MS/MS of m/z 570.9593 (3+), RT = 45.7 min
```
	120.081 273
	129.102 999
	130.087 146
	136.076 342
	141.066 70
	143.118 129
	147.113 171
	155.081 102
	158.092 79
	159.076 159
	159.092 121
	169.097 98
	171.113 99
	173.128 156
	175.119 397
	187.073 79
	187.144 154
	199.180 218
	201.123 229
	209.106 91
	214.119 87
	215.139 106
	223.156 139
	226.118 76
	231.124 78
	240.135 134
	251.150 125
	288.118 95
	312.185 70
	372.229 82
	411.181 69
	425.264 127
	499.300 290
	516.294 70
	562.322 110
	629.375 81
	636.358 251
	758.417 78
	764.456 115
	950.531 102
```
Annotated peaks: y1-NH3 (158.09) | y1 (175.12) | y3 (425.26) | y4 (562.32)
Leading candidate: DDIAHIANGELHIHR 60%; none of these 40%
Neutral mass: 1709.856 Da

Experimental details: Digestion of the proteins employed trypsin. Peptides were fragmented with HCD and the spectra were recorded on Q Exactive.